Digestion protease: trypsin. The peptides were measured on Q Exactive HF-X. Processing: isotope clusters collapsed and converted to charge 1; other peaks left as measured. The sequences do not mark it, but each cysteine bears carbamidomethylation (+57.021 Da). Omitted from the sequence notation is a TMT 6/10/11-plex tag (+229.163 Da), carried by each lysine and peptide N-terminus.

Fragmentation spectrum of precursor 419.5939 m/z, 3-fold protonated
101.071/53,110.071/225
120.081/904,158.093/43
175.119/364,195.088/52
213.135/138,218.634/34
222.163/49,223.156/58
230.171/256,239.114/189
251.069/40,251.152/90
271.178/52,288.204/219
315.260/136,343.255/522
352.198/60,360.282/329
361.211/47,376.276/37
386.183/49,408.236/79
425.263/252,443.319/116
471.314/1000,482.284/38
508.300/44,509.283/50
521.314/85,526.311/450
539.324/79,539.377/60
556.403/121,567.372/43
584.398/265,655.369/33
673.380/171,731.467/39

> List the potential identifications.
LQLFTHLR
Chance of being right: 0.99
Alternatives: n/a

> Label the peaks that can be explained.
175.119 = y1 | 288.204 = y2 | 425.263 = y3 | 213.135 = y3²⁺ | 526.311 = y4 | 673.380 = y5 | 343.255 = b1 | 471.314 = b2 | 584.398 = b3 | 731.467 = b4 | 158.093 = y1-NH3 | 271.178 = y2-NH3 | 408.236 = y3-NH3 | 508.300 = y4-H2O | 509.283 = y4-NH3 | 655.369 = y5-H2O | 567.372 = b3-NH3 | 315.260 = a1 | 443.319 = a2 | 556.403 = a3 | 223.156 = int HL-CO | 239.114 = int TH | 251.152 = int HL | 352.198 = int THL | 386.183 = int FTH | 101.071 = Q immonium | 110.071 = H immonium | 120.081 = F immonium | 230.171 = cleaved tag

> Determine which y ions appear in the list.
y1, y2, y3, y4 and y5.

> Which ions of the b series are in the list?
b1, b2, b3 and b4.

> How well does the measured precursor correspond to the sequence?
Error in ppm: -0.4 (calculated m/z 419.5941).

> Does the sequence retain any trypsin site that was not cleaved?
None were missed.